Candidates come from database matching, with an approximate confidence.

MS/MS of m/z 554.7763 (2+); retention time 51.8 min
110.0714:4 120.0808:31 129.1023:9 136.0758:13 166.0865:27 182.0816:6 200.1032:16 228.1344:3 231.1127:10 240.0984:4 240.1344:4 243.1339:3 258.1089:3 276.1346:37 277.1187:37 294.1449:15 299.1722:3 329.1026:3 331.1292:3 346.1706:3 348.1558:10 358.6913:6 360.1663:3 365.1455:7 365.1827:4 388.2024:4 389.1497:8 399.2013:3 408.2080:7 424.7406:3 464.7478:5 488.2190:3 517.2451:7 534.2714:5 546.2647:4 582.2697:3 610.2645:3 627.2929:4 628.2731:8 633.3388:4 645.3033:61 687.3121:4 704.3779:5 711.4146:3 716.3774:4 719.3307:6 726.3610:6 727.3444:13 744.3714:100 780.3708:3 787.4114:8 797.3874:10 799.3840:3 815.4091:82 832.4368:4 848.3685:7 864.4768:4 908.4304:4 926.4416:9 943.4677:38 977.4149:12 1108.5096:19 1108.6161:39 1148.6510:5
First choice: KQMEQVAQF
Match confidence: 99%
Mass error: -0.2 ppm
Protein: Transgelin (TAGLN, Q01995)
Residues: 89-97
Taxon: Homo sapiens
Measured neutral mass: 1107.538 Da
Order not fixed by the main ion series: K1-M3
What each peak is:
110.0714:4 [none] 120.0808:31 [imm(F)] 129.1023:9 [none] 136.0758:13 [none] 166.0865:27 [y1] 182.0816:6 [none] 200.1032:16 [internal AQ] 228.1344:3 [internal QV] 231.1127:10 [none] 240.0984:4 [internal EQ-H2O] 240.1344:4 [b2-NH3] 243.1339:3 [none] 258.1089:3 [internal EQ] 276.1346:37 [y2-H2O] 277.1187:37 [y2-NH3] 294.1449:15 [y2] 299.1722:3 [internal QVA] 329.1026:3 [none] 331.1292:3 [none] 346.1706:3 [none] 348.1558:10 [y3-NH3] 358.6913:6 [none] 360.1663:3 [none] 365.1455:7 [none] 365.1827:4 [y3] 388.2024:4 [b3] 389.1497:8 [internal QME] 399.2013:3 [b7-H2O++] 408.2080:7 [b7++] 424.7406:3 [none] 464.7478:5 [none] 488.2190:3 [internal MEQV] 517.2451:7 [b4] 534.2714:5 [none] 546.2647:4 [parent-NH3++] 582.2697:3 [none] 610.2645:3 [none] 627.2929:4 [b5-H2O] 628.2731:8 [b5-NH3] 633.3388:4 [none] 645.3033:61 [b5] 687.3121:4 [none] 704.3779:5 [none] 711.4146:3 [none] 716.3774:4 [a6] 719.3307:6 [none] 726.3610:6 [b6-H2O] 727.3444:13 [b6-NH3] 744.3714:100 [b6] 780.3708:3 [none] 787.4114:8 [a7] 797.3874:10 [none] 799.3840:3 [none] 815.4091:82 [b7] 832.4368:4 [none] 848.3685:7 [none] 864.4768:4 [none] 908.4304:4 [none] 926.4416:9 [b8-NH3] 943.4677:38 [b8] 977.4149:12 [none] 1108.5096:19 [none] 1108.6161:39 [none] 1148.6510:5 [none]

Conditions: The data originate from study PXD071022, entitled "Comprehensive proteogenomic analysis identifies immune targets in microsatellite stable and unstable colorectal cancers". The sample comes from Homo sapiens. Recorded for this sample: material: primary tumor tissue (colon); clinical group: colorectal adenocarcinoma; extract: HLA class I peptides (W6/32 immunoprecipitation). No protease digestion was performed before the peptides were measured. The peptides were measured on Orbitrap Ascend.